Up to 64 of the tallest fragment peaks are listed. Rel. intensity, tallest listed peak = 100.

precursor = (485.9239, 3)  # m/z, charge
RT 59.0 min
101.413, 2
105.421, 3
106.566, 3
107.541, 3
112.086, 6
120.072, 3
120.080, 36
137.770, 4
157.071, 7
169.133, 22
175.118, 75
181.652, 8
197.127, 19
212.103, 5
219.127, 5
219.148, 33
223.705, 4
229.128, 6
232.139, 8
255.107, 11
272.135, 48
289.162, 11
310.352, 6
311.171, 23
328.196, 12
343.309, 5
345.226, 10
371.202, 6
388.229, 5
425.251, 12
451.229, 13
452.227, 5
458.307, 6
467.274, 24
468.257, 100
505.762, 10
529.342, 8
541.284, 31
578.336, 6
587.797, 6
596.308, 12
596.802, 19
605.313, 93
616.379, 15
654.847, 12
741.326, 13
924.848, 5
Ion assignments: 175.118 -> y1 +R, 232.139 -> y2 +G, 345.226 -> y3 +L, 458.307 -> y4 +L, 529.342 -> y5 +A, 616.379 -> y6 +S, 505.762 -> y10(2+), 541.284 -> y11(2+) +A, 605.313 -> y12(2+) +Q, 654.847 -> y13(2+) +V, 741.326 -> b7, 328.196 -> y3-NH3, 468.257 -> y9-H2O(2+), 596.308 -> y12-H2O(2+), 596.802 -> y12-NH3(2+), 219.148 -> a2, 112.086 -> R-NH3 immonium, 120.080 -> F immonium
Peptide: FVQAGSEVSALLGR with a sodium ion in place of a proton (+21.982 Da) (unlocalised)
Assignment confidence: probable
Other candidates: none close
Protein match: ATP synthase subunit beta, chloroplastic (atpB, P19366)
Taxon: Arabidopsis thaliana
Measured neutral mass: 1454.750 Da

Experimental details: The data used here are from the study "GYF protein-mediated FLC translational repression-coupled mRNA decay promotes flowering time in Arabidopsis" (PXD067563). Source organism: Arabidopsis thaliana. Recorded for this sample: material: seedlings; time: 1 week old; genotype: wild type; treatment: GFP-Trap pull-down; extract: GFP-Trap immunoprecipitate, on-bead digest. Digest: trypsin. Instrument: Orbitrap Eclipse; fragmentation: HCD.